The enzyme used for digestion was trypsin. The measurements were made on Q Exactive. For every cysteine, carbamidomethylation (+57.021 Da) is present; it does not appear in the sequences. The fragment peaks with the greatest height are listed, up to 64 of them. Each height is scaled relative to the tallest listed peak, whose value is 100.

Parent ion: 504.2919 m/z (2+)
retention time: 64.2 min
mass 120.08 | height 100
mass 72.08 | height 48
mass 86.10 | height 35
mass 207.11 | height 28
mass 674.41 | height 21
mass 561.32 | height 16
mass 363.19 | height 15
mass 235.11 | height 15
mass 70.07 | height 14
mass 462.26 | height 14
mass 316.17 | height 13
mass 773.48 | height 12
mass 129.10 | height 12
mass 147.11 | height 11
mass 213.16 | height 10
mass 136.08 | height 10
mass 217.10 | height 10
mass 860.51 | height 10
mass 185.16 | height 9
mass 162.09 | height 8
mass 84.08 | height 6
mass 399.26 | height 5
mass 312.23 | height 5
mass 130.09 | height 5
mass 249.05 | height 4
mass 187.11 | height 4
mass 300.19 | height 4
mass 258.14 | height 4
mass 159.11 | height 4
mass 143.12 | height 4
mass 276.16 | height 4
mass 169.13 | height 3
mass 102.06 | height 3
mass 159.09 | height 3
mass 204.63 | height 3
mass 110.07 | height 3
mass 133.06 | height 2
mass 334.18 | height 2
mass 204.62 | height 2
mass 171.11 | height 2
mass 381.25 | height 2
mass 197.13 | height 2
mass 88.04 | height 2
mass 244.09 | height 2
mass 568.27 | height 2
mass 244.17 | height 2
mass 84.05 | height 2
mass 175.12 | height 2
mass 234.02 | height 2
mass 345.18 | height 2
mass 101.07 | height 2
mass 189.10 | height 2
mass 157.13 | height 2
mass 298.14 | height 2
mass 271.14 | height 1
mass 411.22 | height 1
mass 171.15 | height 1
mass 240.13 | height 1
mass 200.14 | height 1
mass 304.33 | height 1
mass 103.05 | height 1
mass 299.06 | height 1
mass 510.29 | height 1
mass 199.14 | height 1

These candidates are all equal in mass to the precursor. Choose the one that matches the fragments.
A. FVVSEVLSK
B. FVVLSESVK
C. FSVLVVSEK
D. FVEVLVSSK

C, which is FSVLVVSEK. Matched b and y ion counts: 2 for A, 3 for B, 10 for C and 2 for D.

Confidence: firm
Annotated peaks: 147.11 (y1); 276.16 (y2); 363.19 (y3); 462.26 (y4); 561.32 (y5); 674.41 (y6); 773.48 (y7); 860.51 (y8); 235.11 (b2); 334.18 (b3); 129.10 (y1-H2O); 130.09 (y1-NH3); 258.14 (y2-H2O); 345.18 (y3-H2O); 217.10 (b2-H2O); 316.17 (b3-H2O); 207.11 (a2); 159.11 (SV-CO internal); 171.15 (VV-CO internal); 185.16 (VL-CO internal); 187.11 (SV internal); 199.14 (VV internal); 213.16 (VL internal); 300.19 (SVL internal); 312.23 (VLV internal); 399.26 (SVLV internal); 72.08 (immonium V); 84.05 (immonium E-H2O); 84.08 (immonium K-NH3); 86.10 (immonium L/I); 102.06 (immonium E); 120.08 (immonium F)